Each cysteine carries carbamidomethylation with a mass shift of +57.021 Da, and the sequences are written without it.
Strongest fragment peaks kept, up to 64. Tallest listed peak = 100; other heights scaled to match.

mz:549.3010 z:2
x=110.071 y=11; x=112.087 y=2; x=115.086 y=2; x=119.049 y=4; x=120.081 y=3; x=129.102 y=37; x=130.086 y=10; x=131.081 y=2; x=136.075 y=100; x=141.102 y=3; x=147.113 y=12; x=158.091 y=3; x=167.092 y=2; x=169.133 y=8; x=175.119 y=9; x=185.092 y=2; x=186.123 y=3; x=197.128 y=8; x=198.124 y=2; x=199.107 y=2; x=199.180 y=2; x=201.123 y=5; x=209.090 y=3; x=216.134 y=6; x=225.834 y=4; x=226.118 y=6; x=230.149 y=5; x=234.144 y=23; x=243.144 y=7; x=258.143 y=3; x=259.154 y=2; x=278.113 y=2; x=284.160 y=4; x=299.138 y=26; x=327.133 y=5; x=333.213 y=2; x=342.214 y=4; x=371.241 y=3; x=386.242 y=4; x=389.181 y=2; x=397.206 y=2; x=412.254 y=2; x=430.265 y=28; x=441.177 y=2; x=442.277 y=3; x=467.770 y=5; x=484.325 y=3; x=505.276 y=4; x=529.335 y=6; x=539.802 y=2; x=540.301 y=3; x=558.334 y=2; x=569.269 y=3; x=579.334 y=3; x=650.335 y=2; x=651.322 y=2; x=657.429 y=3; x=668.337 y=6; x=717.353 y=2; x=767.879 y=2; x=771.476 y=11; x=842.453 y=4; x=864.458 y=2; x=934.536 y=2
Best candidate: YYNKVPVSK
Match probability: 99%
Formula: C52H80N12O14; Precursor mass error: -3.9 ppm; Bond coverage: 8 of 8; Protein match: Protein polybromo-1 (PBRM1, Q86U86); Taxon: Homo sapiens; Order taken from the database: none
Ions assigned:
x=110.071 y=11 (?); x=112.087 y=2 (?); x=115.086 y=2 (?); x=119.049 y=4 (?); x=120.081 y=3 (?); x=129.102 y=37 (y1-18); x=130.086 y=10 (y1-17); x=131.081 y=2 (?); x=136.075 y=100 (immonium Y); x=141.102 y=3 (?); x=147.113 y=12 (y1); x=158.091 y=3 (?); x=167.092 y=2 (?); x=169.133 y=8 (VP-28 internal); x=175.119 y=9 (?); x=185.092 y=2 (?); x=186.123 y=3 (?); x=197.128 y=8 (VP internal); x=198.124 y=2 (?); x=199.107 y=2 (?); x=199.180 y=2 (?); x=201.123 y=5 (?); x=209.090 y=3 (?); x=216.134 y=6 (y2-18); x=225.834 y=4 (?); x=226.118 y=6 (?); x=230.149 y=5 (?); x=234.144 y=23 (y2); x=243.144 y=7 (NK internal); x=258.143 y=3 (?); x=259.154 y=2 (?); x=278.113 y=2 (YN internal); x=284.160 y=4 (PVS internal); x=299.138 y=26 (a2); x=327.133 y=5 (b2); x=333.213 y=2 (y3); x=342.214 y=4 (NKV internal); x=371.241 y=3 (?); x=386.242 y=4 (y7^2); x=389.181 y=2 (?); x=397.206 y=2 (?); x=412.254 y=2 (y4-18); x=430.265 y=28 (y4); x=441.177 y=2 (b3); x=442.277 y=3 (?); x=467.770 y=5 (y8^2); x=484.325 y=3 (?); x=505.276 y=4 (YNKV internal); x=529.335 y=6 (y5); x=539.802 y=2 (?); x=540.301 y=3 (prec-18^2); x=558.334 y=2 (?); x=569.269 y=3 (b4); x=579.334 y=3 (?); x=650.335 y=2 (b5-18); x=651.322 y=2 (?); x=657.429 y=3 (y6); x=668.337 y=6 (b5); x=717.353 y=2 (?); x=767.879 y=2 (?); x=771.476 y=11 (y7); x=842.453 y=4 (?); x=864.458 y=2 (b7); x=934.536 y=2 (y8)

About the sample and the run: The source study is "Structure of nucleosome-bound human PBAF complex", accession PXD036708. Taxonomy: Homo sapiens. Sample conditions: strain: Expi293F; material: purified recombinant PBAF complex bound to acetylated nucleosome; treatment: DSS cross-linking with ADP-BeF3. Digestion of the proteins employed trypsin. Acquired on Q Exactive with HCD.